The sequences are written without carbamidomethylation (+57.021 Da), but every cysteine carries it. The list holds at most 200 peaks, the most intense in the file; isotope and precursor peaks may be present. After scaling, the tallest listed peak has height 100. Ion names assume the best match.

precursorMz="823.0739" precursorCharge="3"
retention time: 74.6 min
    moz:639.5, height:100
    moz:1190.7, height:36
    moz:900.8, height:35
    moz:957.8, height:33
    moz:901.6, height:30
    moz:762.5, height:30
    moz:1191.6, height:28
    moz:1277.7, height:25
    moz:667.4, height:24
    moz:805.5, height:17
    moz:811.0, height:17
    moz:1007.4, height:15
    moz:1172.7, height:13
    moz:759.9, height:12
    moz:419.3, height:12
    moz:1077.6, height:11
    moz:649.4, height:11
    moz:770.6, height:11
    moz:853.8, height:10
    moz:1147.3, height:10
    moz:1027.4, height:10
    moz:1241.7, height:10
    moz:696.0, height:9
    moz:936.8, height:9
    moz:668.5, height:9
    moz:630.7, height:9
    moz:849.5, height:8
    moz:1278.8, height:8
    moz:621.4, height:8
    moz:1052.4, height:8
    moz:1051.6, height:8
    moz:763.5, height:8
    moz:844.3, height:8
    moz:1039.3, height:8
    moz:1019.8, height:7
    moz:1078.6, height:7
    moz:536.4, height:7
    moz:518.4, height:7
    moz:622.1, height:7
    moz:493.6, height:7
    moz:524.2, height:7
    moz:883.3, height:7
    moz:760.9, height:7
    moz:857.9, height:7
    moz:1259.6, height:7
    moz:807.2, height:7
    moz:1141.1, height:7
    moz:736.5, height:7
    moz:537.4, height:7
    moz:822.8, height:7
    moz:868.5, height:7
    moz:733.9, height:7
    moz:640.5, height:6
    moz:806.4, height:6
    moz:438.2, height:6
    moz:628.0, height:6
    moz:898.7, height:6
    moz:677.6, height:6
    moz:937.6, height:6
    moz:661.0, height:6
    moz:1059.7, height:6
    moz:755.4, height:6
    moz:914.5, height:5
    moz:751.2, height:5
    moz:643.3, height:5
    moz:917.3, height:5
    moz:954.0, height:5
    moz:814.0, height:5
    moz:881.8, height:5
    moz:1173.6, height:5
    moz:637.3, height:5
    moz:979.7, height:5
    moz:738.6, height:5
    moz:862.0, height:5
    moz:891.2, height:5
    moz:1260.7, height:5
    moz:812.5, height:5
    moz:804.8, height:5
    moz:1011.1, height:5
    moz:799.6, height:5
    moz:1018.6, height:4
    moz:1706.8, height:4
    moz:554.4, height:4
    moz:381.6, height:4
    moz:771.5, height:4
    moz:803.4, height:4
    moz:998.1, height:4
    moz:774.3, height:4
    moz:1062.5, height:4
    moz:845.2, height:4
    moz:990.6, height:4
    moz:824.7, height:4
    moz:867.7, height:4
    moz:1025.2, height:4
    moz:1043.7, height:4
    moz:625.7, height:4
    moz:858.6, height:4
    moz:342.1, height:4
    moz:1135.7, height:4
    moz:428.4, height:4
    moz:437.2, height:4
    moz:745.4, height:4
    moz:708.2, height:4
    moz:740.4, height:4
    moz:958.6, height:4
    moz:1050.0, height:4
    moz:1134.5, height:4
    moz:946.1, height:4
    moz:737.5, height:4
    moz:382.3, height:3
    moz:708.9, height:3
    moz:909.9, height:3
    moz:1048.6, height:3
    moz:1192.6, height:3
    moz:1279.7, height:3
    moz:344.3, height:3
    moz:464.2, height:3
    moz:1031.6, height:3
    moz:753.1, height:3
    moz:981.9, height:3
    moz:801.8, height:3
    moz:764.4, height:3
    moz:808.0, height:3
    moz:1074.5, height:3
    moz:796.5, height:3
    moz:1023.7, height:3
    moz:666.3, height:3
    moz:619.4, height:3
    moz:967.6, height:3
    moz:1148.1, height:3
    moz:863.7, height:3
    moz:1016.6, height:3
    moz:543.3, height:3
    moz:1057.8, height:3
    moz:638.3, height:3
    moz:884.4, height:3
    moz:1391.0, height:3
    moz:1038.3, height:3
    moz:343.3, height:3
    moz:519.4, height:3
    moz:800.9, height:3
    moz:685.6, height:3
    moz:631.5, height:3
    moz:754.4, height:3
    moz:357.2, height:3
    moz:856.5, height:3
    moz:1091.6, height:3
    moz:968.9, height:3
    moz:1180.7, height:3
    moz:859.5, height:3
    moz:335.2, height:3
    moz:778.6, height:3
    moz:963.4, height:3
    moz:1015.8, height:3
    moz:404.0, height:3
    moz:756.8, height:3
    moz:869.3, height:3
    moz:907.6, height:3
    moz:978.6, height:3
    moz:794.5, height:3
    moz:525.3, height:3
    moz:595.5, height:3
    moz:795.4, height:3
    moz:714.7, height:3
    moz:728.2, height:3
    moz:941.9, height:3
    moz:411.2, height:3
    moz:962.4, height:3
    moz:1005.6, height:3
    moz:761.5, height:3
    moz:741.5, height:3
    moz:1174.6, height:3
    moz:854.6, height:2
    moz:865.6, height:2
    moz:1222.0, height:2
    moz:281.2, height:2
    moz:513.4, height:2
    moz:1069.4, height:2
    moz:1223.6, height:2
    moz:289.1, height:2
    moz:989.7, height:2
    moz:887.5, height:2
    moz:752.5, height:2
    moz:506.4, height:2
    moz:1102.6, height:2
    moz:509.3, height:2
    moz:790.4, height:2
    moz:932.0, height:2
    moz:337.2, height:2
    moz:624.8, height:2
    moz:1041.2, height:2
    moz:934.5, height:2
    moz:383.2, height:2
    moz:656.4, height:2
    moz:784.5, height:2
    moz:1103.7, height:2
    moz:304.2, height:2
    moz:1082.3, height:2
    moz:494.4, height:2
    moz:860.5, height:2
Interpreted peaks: y3+ at 419.3, y4+ at 518.4, y6+ at 762.5, y7+ at 849.5, y8+ at 936.8, y9+ at 1051.6, y10+ at 1180.7, y11+ at 1277.7, y11++ at 639.5, y12++ at 696.0, y15++ at 900.8, y16++ at 957.8, y17++ at 1007.4, b6+ at 554.4, b7+ at 667.4, b8+ at 754.4, b9+ at 914.5, b10+ at 1077.6, b11+ at 1190.7, b16++ at 853.8, b21++ at 1147.3, y11-H2O++ at 630.7, b7-H2O+ at 649.4, b11-H2O+ at 1172.7, y4+ isotope at 519.4, b7+ isotope at 668.5, y6+ isotope at 763.5, b10+ isotope at 1078.6, b11-H2O+ isotope at 1173.6, b11+ isotope at 1191.6, y11+ isotope at 1278.8
Match: GPNSVVLSCYLPEDSSPFVMLR
How sure: high
Monoisotopic mass: 2466.1923 Da
Precursor mass error: +3.1 ppm
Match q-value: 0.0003
Protein match: TRUD domain-containing protein (Tb11.02.3800, Q385G9)
Precursor neutral mass: 2466.200 Da
Order not shown by the fragments: G1-V5, P17-F18, M20-L21

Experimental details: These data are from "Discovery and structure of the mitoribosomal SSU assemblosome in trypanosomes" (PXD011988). Organism: Trypanosoma brucei brucei TREU927. Affinity-purified small subunit assembly intermediate of the Trypanosoma brucei mitochondrial ribosome was analysed by LC-MS/MS to inventory mitoribosomal proteins and maturation factors. The inventory supported a cryo-EM structure. No comparison groups are designed. Reduction (TCEP), alkylation (iodoacetamide), Lys-C and trypsin digestion, Sep-Pak tC18 cleanup; LC-MS/MS on LTQ Orbitrap Elite, 120,000 resolution MS1, ion trap fragmentation. The sample: strain: TREU927; material: affinity-purified mitoribosomal small subunit assembly intermediate. The proteins were cleaved with trypsin. The data come from LTQ Orbitrap Elite. The fragment scans are low resolution (about ±0.5 m/z).